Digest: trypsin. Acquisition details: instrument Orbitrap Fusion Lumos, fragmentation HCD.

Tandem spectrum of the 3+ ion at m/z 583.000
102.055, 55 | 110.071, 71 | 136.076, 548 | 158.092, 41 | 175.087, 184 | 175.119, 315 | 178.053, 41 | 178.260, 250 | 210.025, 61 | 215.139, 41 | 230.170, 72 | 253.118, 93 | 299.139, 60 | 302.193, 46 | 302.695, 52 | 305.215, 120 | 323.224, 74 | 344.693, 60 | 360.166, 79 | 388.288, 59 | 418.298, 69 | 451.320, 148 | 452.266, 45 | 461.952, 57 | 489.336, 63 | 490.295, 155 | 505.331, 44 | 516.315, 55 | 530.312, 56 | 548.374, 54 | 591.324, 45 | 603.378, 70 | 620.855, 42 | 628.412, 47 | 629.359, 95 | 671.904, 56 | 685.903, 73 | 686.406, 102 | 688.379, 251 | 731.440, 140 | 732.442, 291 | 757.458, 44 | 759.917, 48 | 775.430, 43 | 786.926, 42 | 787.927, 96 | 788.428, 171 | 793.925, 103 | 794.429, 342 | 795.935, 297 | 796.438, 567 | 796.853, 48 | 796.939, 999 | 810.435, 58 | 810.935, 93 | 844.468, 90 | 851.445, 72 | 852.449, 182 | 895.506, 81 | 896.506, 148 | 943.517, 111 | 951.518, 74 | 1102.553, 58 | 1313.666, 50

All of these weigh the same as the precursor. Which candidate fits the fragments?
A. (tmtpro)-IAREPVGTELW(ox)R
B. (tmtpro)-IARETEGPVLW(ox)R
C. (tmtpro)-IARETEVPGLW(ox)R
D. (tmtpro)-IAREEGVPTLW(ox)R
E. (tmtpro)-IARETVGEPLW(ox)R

D.

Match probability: 0.90
Interpreted peaks:
102.055 → imm. E
158.092 → y1-NH3
175.119 → y1
305.215 → tag ion
323.224 → b3++
344.693 → y5++
360.166 → y2-NH3
418.298 → b1
452.266 → b5++
489.336 → b2
530.312 → b7++
591.324 → y4
628.412 → b3-NH3
629.359 → b9++
685.903 → b10++
686.406 → b10++ isotope
688.379 → y5
757.458 → b4-NH3
844.468 → y7
943.517 → b6-NH3
1102.553 → y9